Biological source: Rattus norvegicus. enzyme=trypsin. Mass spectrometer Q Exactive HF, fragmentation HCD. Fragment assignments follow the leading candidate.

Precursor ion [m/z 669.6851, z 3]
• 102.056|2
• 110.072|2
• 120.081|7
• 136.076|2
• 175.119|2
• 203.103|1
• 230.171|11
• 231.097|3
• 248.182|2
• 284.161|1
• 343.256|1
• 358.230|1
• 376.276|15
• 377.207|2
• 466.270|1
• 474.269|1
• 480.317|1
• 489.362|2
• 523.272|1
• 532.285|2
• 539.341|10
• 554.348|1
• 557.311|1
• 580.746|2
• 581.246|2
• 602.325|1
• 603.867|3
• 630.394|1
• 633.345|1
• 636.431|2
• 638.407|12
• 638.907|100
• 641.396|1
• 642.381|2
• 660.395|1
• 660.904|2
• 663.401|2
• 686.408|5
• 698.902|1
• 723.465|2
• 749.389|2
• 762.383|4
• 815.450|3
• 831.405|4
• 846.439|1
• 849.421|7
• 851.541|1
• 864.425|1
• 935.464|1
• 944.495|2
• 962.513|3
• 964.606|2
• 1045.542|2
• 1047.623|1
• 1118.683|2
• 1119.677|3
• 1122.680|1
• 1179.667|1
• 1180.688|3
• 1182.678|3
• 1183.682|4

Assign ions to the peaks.
m/z 102.056: immonium E
m/z 120.081: immonium F
m/z 136.076: immonium Y
m/z 230.171: tag ion
m/z 358.230: b1
m/z 376.276: y1
m/z 523.272: y6++
m/z 539.341: y2
m/z 633.345: b4
m/z 686.408: y3
m/z 762.383: b5
m/z 815.450: y4
m/z 831.405: b6-H2O
m/z 849.421: b6
m/z 944.495: y5
m/z 1045.542: y6

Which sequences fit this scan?
(tmt)-QSSTESITEEFYK(tmt)
Estimated probability: 99%

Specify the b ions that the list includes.
b1, b4, b5 and b6.